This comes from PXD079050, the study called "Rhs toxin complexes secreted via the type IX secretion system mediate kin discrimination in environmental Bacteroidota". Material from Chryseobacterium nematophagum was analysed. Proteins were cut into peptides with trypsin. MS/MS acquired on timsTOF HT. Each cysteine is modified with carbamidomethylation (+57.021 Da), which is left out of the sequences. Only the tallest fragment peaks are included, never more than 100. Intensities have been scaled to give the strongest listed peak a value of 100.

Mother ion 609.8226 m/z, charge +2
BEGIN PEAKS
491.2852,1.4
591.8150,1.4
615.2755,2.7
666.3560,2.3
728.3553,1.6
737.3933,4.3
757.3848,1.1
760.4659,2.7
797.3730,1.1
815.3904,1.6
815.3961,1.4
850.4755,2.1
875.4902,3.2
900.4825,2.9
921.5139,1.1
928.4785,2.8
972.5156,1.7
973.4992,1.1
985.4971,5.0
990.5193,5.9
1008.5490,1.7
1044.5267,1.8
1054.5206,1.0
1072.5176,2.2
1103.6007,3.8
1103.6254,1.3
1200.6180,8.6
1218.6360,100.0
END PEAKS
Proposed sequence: DIDDRISLGSK (99%)
Modifications: none; Chemical formula: C50H87N15O20; Theoretical neutral mass: 1217.6252 Da; Error: +4.5 ppm; Share of listed intensity explained: 85%; Cleavages seen: 10 of 10; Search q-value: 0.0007
Peak identities:
ion	m/z
y5	491.2852
b5	615.2755
b6	728.3553
y7	760.4659
b7-H2O	797.3730
b7	815.3904
y8	875.4902
a8	900.4825
b8	928.4785
y9-H2O	972.5156
y9-NH3	973.4992
b9	985.4971
y9	990.5193
a10	1044.5267
b10-H2O	1054.5206
b10	1072.5176
y10	1103.6007
parent	1218.6360